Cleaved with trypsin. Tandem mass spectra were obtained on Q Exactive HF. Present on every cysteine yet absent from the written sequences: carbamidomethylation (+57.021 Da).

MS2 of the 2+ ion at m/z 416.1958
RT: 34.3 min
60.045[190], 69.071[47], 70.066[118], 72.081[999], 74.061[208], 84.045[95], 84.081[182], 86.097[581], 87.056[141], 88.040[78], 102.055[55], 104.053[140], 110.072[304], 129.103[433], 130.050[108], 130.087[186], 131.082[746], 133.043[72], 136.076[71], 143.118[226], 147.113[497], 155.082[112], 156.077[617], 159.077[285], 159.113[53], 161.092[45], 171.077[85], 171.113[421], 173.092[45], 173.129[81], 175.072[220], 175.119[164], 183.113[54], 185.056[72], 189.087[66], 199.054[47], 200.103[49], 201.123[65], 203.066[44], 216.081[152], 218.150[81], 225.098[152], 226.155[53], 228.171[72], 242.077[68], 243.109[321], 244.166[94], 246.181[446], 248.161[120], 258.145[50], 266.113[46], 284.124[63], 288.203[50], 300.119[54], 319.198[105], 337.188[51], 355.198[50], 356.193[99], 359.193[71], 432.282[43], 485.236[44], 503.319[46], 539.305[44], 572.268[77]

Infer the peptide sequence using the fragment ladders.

Neutral mass 830.377 Da (precursor m/z 416.1958, 2+).

The y series is read from the C-terminus and starts from water plus a proton (19.018):
y1 156.077: +137.059 = H
y2 243.109: +87.032 = S
y3 356.193: +113.084 = L/I
y4 485.236: +129.043 = E
y5 572.268: +87.032 = S
How far from the last y ion to MH+? 259.12 = possibly C(+57.02) + V, or K + M, or M + Q (order not shown)

Result: [gap 259.12]SELSH, incomplete where a mass is shown. Leu and Ile weigh the same, so both are written L.

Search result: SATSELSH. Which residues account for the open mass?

Gap 259.12 -> SAT (259.117)
The peptide's calculated mass is 830.377 Da.

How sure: very strong
Identified fragments: 60.045 [a1], 74.061 [Imm-T], 84.045 [Imm-E-H2O], 86.097 [Imm-L/I], 102.055 [Imm-E], 110.072 [Imm-H], 131.082 [a2], 156.077 [y1], 159.077 [b2], 225.098 [y2-H2O], 243.109 [y2], 356.193 [y3], 485.236 [y4], 572.268 [y5]